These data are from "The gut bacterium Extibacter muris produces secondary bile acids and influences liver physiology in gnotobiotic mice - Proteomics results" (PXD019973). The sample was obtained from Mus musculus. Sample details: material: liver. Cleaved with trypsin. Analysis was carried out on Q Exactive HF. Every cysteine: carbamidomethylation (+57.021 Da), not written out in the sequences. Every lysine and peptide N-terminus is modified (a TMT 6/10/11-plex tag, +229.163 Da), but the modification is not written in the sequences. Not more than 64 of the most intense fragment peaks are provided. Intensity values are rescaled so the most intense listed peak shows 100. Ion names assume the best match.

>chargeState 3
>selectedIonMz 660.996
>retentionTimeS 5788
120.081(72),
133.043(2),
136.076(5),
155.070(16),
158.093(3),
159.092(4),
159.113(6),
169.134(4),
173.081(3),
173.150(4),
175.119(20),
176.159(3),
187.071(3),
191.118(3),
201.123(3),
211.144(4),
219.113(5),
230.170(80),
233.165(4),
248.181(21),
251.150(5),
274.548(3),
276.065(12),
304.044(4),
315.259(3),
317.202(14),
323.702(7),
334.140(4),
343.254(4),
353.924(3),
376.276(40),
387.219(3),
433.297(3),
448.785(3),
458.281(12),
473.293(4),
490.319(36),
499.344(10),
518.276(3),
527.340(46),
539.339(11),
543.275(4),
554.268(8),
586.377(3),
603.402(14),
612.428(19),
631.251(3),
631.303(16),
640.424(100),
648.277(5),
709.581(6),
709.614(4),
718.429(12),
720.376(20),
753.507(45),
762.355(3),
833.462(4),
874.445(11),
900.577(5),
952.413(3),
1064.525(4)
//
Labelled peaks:
175.119 y1
648.277 y5
874.445 y7
631.303 y10 2+
762.355 y12 2+
343.254 b1
458.281 b2
720.376 b4
833.462 b5
554.268 b7 2+
158.093 y1-NH3
631.251 y5-NH3
315.259 a1
120.081 imm. F
133.043 imm. C(cam)
230.170 whole tag
Match: IDFDLHDLIPSCER with a sodium ion in place of a proton (+21.982 Da); the site is not settled, probability 0.90
Organism: Mus musculus
Measured neutral mass: 1979.966 Da